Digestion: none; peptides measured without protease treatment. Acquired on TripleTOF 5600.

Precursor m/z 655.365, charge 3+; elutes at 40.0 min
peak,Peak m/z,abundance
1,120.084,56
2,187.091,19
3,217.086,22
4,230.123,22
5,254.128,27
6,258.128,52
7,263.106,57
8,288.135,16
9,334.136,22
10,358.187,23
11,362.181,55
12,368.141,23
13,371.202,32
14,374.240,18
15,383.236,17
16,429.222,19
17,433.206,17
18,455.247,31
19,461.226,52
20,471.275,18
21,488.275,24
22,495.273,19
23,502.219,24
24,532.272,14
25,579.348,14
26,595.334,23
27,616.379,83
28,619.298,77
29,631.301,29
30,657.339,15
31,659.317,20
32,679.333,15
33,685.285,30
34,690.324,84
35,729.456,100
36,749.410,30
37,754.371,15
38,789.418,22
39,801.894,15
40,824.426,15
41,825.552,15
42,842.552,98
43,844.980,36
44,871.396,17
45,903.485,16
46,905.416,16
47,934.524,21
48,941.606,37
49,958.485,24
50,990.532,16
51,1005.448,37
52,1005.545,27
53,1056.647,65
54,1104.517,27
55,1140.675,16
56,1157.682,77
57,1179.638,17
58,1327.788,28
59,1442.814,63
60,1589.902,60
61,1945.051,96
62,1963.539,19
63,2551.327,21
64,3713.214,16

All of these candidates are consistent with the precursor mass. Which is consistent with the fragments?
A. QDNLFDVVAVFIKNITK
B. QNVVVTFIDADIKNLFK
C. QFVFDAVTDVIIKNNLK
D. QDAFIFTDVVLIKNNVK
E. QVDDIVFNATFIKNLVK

Option: C; peptide: QFVFDAVTDVIIKNNLK. Match counts for b and y ions: 0 for A, 0 for B, 13 for C, 0 for D and 0 for E.

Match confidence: 0.99
Peaks accounted for: b2-H2O 258.128, internal FDA 334.136, y3 374.240, internal VFDA 433.206, y4 488.275, y10²⁺ 579.348, y5 616.379, b5-H2O 619.298, b6-H2O 690.324, y6 729.456, y7 842.552, y15²⁺ 844.980, y8 941.606, b9-H2O 1005.448, y9 1056.647, b10-H2O 1104.517, y10-NH3 1140.675, y10 1157.682, y12 1327.788, y13 1442.814, y14 1589.902